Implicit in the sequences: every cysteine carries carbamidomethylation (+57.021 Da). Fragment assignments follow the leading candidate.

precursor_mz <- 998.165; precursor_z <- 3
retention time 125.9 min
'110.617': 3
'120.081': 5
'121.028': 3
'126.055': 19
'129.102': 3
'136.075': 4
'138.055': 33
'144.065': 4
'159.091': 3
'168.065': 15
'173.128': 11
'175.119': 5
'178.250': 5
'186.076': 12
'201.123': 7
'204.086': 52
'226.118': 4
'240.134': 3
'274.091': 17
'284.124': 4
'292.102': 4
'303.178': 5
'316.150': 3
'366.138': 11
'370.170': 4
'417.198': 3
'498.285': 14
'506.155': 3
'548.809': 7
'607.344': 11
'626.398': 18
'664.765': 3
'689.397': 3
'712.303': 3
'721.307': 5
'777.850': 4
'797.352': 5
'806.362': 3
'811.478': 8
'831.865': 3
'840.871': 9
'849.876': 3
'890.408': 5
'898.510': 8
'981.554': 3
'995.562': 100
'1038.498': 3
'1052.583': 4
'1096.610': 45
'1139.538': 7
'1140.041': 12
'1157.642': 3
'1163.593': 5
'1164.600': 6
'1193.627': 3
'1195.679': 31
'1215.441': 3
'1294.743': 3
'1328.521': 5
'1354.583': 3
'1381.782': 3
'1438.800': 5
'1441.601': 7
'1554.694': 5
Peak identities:
ion	m/z
y1 +R	175.119
y3 +GA	303.178
y6 +PLL	626.398
y8 +GQ	811.478
y9 +S	898.510
y10 +P	995.562
y10^2	498.285
y11 +T	1096.610
y11^2	548.809
y12 +V	1195.679
y13 +V	1294.743
y14 +S	1381.782
y15 +G	1438.800
b2 +SL	201.123
b3 +D	316.150
b4 +T	417.198
b10	1215.441
b11 +I	1328.521
b11^2	664.765
b12 +L	1441.601
b12^2	721.307
b13 +L	1554.694
b13^2	777.850
b14^2 +G	806.362
b15^2 +S	849.876
b12-18^2	712.303
b14-18^2	797.352
b15-18^2	840.871
b16-18^2	890.408
a2	173.128
internal QP	226.118
internal PSGQ	370.170
internal DTCE	506.155
internal PDHILL	689.397
ID: SLDTCECPDHILLGSVVTPSGQPLLGAR
Confidence in the match: firm, 99%
Modified residues: only the fixed ones
Molecular formula: C127H210N36O43S2
Theoretical neutral mass: 2991.4794 Da
Intensity explained: 57%
Bonds covered: 17 of 27
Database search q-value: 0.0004
Protein's organism: Homo sapiens
Neutral mass: 2991.473 Da
Peptide ends: one end was not made by the enzyme
Stretches of unproven order: S1-L2, C5-H10, G21-Q22, P23-L25, G26-A27

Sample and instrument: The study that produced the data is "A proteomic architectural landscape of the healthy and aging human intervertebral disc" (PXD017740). The sample is from Homo sapiens. Conditions of this sample: material: intervertebral disc; extract: 4M guanidine hydrochloride extract, tryptic peptides; fraction: high pH reversed-phase fraction 2. Protein cleavage by trypsin. Run on Orbitrap Fusion Lumos, fragmented with HCD.